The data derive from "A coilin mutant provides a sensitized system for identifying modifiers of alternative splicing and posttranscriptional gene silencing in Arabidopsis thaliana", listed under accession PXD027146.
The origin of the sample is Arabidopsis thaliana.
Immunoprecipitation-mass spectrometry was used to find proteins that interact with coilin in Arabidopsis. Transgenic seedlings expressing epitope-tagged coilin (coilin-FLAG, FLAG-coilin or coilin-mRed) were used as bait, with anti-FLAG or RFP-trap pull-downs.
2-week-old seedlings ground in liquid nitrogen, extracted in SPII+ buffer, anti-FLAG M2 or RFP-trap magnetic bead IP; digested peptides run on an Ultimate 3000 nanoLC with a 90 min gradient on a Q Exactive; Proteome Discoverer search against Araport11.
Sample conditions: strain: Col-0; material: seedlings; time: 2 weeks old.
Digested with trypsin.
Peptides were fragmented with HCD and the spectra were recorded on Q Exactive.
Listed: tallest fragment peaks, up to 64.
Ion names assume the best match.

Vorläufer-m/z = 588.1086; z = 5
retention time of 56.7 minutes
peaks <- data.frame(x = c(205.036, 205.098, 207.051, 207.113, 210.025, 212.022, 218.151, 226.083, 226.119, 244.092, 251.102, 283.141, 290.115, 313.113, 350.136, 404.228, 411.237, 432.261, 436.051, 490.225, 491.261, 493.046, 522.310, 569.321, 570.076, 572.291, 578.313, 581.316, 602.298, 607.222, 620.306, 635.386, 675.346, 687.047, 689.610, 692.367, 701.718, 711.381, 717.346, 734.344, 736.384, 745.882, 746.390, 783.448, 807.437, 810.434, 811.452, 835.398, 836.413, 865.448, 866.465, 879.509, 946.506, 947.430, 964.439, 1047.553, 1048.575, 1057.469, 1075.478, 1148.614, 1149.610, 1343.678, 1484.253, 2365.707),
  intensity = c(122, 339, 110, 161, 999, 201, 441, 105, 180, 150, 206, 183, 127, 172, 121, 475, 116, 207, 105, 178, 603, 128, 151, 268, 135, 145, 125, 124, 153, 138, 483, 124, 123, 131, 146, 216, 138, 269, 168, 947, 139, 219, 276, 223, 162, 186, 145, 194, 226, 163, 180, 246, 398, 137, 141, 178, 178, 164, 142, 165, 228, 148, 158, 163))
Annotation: 734.344: y6 | 491.261: y4 | 620.306: y5 | 404.228: y3 | 218.151: y2 | 205.098: b2 | 746.390: b14^2 M+1 | 745.882: b14^2 | 835.398: y7 | 283.141: internal-PAN | 866.465: b16^2 | 490.225: b5 | 807.437: y14-17^2 | 602.298: y5-18 | 572.291: b11^2 | 1075.478: y9-17 | 964.439: y8 | 350.136: internal-DYA | 411.237: internal-KPAN
First choice: FGLGDKPANKDYALKIIQETNESWAK (strong, 90%)
Molecular formula: C133H206N34O41
Theoretical neutral mass: 2935.5080 Da
Intensity explained: 39%
Neutral mass: 2935.507 Da
Stretches of unproven order: F1-G2, L3-D5, K6-D11, Y12-L14, K15-I16, I17-Q18, A25-K26